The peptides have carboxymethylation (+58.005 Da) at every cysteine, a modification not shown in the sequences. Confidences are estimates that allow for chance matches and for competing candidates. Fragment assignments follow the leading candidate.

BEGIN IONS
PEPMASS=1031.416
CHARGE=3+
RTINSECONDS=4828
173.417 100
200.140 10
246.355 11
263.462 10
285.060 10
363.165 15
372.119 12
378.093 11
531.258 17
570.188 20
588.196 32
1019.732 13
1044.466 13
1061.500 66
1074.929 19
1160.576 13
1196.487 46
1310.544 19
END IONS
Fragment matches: y9+ = 1061.500; y9++ = 531.258; y10+ = 1160.576; y18++ = 1074.929; y20++ = 1196.487; y22++ = 1310.544; b3+ = 372.119; b5+ = 588.196; y9-NH3+ = 1044.466; b5-H2O+ = 570.188
Best match: (-17.03)-QVCTDINECETGQHNCVPNSVCINTR
Certainty: probable, 90%
Elemental formula: C121H190N36O51S4
Matched intensity: 59%
From protein: Cartilage oligomeric matrix protein (COMP, P49747)
Residues: 176-201
Observed mass: 3091.226 Da

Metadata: Sample source (organism): Homo sapiens. Recorded for this sample: strain: adipose-derived mesenchymal stromal cells; material: conditioned medium; treatment: none (resting); extract: proteins retained on 3 kDa filter. Peptides were generated by digestion with trypsin. Instrument = Orbitrap Fusion.